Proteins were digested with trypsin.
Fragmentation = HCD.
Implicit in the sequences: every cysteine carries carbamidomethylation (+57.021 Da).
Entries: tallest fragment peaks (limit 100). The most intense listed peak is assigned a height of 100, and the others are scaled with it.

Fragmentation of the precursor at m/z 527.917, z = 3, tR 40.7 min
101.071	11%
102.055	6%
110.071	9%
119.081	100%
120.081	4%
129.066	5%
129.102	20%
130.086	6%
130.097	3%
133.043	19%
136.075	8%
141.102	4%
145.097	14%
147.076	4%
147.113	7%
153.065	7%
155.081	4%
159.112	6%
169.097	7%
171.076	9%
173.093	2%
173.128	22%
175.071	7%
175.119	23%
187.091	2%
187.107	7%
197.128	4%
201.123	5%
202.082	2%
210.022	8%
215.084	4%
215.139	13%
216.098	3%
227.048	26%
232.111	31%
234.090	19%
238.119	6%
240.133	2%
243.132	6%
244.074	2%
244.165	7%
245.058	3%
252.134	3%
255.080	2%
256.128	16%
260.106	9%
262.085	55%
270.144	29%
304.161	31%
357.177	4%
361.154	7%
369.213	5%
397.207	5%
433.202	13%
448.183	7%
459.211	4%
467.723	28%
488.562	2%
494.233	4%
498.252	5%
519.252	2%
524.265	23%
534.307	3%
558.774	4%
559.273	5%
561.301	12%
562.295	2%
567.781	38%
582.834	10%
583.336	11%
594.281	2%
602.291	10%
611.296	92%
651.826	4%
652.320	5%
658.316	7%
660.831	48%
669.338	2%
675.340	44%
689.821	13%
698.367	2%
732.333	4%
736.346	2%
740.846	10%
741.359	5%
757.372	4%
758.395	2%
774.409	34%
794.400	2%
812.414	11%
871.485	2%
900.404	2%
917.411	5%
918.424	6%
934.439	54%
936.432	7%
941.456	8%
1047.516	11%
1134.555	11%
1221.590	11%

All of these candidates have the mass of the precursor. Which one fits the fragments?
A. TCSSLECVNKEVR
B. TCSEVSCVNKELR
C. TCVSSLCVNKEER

Option C. Compare the matched b and y ions: 4 for A, 4 for B and 19 for C.

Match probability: 0.99
Interpreted peaks:
* 102.055 = immonium E
* 133.043 = immonium C(cam)
* 147.076 = int. SS-CO
* 159.112 = int. VS-CO
* 169.097 = int. VS-H2O
* 173.128 = int. SL-CO
* 175.071 = int. SS
* 175.119 = y1
* 187.107 = int. VS
* 201.123 = int. SL
* 232.111 = int. CV-CO
* 234.090 = a2
* 244.074 = b2-H2O
* 260.106 = int. CV
* 262.085 = b2
* 304.161 = y2
* 361.154 = b3
* 433.202 = y3
* 448.183 = b4
* 459.211 = y7-NH3++
* 467.723 = y7++
* 494.233 = y12+++
* 524.265 = y8++
* 558.774 = y9-H2O++
* 559.273 = y9-NH3++
* 561.301 = y4
* 567.781 = y9++
* 602.291 = y10-H2O++
* 611.296 = y10++
* 651.826 = y11-H2O++
* 652.320 = y11-NH3++
* 658.316 = y5-NH3
* 660.831 = y11++
* 675.340 = y5
* 732.333 = y12-NH3++
* 740.846 = y12++
* 774.409 = y6
* 917.411 = y7-NH3
* 934.439 = y7
* 1047.516 = y8
* 1134.555 = y9
* 1221.590 = y10